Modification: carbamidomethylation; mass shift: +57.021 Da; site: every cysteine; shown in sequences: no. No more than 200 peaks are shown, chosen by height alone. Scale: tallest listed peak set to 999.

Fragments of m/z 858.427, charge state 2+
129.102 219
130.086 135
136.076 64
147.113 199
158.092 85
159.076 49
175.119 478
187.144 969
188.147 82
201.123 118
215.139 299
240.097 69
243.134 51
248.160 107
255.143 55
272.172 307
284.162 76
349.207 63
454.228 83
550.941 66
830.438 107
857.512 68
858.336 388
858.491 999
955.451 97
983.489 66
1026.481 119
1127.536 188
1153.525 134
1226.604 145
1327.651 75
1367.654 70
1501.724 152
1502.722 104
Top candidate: TISSTVTAPCVLDTTK and a sodium ion in place of a proton (+21.982 Da), position not fixed by the fragments
Probability: 0.90
Other candidates: n/a
Precursor neutral mass: 1714.839 Da
Marked peaks: y1 +K = 147.113, y2 +T = 248.160, y3 +T = 349.207, y8 = 955.451, y9 +A = 1026.481, y10 +T = 1127.536, y11 +V = 1226.604, y12 +T = 1327.651, y14 +SS = 1501.724, b2 +TI = 215.139, b13 = 1367.654, y1-H2O = 129.102, y1-NH3 = 130.086, b3-H2O = 284.162, a2 = 187.144, IS internal = 201.123, a2 isotope = 188.147, y14 isotope = 1502.722

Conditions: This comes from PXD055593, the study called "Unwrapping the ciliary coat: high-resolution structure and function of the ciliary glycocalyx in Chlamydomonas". The sample was prepared from Chlamydomonas reinhardtii. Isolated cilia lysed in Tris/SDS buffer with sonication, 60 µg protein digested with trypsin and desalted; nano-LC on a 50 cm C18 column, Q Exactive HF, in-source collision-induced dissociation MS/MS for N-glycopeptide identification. Sample conditions: strain: M32; genotype: wild type; material: isolated cilia. Digestion was done with trypsin. Instrument = Q Exactive HF; fragmentation = HCD.